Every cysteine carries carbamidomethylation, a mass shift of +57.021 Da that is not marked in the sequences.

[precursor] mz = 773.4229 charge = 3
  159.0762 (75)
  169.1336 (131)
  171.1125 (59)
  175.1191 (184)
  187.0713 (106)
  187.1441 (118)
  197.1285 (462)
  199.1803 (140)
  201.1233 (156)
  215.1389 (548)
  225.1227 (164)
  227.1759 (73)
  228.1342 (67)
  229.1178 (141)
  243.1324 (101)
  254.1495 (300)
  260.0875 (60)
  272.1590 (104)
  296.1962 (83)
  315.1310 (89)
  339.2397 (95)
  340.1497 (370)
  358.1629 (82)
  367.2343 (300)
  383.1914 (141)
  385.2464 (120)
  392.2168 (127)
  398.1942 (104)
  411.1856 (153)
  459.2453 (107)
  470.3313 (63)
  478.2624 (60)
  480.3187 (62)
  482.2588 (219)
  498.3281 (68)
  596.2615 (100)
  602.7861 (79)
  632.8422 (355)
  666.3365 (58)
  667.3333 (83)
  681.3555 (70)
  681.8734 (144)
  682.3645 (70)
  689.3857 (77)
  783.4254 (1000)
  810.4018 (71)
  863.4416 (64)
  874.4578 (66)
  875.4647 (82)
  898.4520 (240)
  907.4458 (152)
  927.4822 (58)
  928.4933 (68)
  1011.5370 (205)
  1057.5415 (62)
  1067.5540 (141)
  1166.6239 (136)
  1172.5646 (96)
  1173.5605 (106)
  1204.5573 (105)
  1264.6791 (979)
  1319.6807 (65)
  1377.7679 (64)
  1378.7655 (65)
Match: EIDAQGLTLLPGVIDPQVHFR
Estimated confidence: 90%
Elemental formula: C105H168N28O31
Theoretical neutral mass: 2317.2430 Da
Precursor mass error: +1.7 ppm
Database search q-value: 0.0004
Precursor neutral mass: 2317.247 Da
Order taken from the database: E1-I2, A4-L9, P11-V13, P16-V18, H19-F20
Matched peaks: DA-CO internal at 159.08, GL internal at 171.11, y1 at 175.12, DA internal at 187.07, LL-CO internal at 199.18, ID-CO internal at 201.12, a2 at 215.14, b2-H2O at 225.12, LL internal at 227.18, QV internal at 228.13, ID internal at 229.12, b2 at 243.13, PGV internal at 254.15, GLT internal at 272.16, DAQ internal at 315.13, b3-H2O at 340.15, b3 at 358.16, LPGV internal at 367.23, GLTL internal at 385.25, y6++ at 392.22, b4-H2O at 411.19, y3 at 459.25, PGVID internal at 482.26, b6-H2O at 596.26, y11++ at 632.84, y12++ at 689.39, y6 at 783.43, b8-H2O at 810.40, y7 at 898.45, y8 at 1011.54, y11 at 1264.68, y12 at 1377.77, y12 iso1 at 1378.77

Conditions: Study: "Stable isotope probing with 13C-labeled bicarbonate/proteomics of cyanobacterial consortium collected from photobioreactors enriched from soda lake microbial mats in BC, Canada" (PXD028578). Sample from Phormidium sp. OSCR. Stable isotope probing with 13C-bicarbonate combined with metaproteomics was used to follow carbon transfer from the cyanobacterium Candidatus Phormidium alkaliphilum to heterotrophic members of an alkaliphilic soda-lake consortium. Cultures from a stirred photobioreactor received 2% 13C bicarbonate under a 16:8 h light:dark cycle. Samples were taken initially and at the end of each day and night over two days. Cell pellets lysed in SDT buffer with bead beating and heating; FASP tryptic digestion; nanoLC on 50 cm PepMap C18 column, 260 min gradient, Q Exactive Plus Orbitrap; 13C/12C of peptides by Calis-p. Experimental condition: material: cell pellet; treatment: 13C-bicarbonate (2% 13C); setting: stirred photobioreactor, 16:8 h light:dark. The protease used was trypsin. Spectra were acquired by HCD fragmentation.